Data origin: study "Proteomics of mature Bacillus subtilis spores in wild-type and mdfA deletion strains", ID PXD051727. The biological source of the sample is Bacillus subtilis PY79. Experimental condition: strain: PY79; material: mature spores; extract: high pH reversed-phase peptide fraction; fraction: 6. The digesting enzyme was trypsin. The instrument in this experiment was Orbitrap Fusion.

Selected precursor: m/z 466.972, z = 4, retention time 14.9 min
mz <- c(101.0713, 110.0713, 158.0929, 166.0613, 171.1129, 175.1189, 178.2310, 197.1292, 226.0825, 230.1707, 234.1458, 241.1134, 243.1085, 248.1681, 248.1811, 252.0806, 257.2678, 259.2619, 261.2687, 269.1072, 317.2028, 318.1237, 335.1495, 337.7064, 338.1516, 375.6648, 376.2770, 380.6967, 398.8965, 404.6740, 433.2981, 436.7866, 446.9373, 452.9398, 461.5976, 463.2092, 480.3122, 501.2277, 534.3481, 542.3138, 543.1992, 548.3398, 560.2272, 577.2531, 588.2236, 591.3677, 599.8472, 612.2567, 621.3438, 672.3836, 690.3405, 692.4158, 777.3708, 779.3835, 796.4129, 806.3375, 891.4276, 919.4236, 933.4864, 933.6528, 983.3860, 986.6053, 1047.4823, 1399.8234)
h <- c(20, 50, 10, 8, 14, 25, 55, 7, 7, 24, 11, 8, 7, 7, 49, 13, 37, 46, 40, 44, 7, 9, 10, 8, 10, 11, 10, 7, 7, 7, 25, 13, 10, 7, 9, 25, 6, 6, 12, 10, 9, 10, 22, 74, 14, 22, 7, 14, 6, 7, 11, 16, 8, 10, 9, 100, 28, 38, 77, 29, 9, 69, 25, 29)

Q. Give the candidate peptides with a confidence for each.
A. MHNTQHGLQQLNQC(cam)R
Reliability: 99%

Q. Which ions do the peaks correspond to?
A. 101.0713 = imm. Q; 110.0713 = imm. H; 158.0929 = y1-17; 175.1189 = y1; 241.1134 = a2; 269.1072 = b2; 318.1237 = y2-17; 335.1495 = y2; 463.2092 = y3; 560.2272 = y4-17; 577.2531 = y4; 612.2567 = b5; 690.3405 = y5; 806.3375 = b7; 891.4276 = a8; 919.4236 = b8; 1047.4823 = b9

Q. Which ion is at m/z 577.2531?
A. The ion at m/z 577.2531 is y4, corresponding to the last 4 residues (NQCR), charge 1+.

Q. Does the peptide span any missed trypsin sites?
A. None were missed.

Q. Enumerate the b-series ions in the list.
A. b2, b5, b7, b8 and b9.